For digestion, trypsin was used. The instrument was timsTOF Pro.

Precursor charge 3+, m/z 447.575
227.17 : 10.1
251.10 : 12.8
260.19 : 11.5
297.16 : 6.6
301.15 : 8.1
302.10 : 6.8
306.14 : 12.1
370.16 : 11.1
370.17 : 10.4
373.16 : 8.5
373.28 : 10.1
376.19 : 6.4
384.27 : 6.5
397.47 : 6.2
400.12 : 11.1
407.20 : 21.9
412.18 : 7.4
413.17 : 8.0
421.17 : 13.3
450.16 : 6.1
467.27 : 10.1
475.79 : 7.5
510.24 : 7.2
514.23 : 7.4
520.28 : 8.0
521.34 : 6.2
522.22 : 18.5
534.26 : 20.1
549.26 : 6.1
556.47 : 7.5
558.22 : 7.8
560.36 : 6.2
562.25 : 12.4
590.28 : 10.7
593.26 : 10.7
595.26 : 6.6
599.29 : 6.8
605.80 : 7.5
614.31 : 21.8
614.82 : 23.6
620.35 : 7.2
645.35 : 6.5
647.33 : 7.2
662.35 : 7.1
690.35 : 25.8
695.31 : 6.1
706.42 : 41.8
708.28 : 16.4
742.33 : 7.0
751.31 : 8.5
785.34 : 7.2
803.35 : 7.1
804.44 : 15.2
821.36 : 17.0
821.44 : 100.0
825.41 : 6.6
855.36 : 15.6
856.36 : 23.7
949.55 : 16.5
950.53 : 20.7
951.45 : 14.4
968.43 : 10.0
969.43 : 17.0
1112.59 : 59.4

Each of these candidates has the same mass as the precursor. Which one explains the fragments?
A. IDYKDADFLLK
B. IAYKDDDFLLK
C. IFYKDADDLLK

IDYKDADFLLK, candidate A.

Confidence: 99%
What each peak is: y2 at 260.19, y3 at 373.28, y6 at 706.42, y7 at 821.44, y9 at 1112.59, y10^2+ at 614.31, b4 at 520.28, b7 at 821.36, b8 at 968.43, y10-NH3^2+ at 605.80, b7-H2O at 803.35, internal DAD at 302.10, internal DFL at 376.19, internal DYKD at 522.22, y10^2+ isotope at 614.82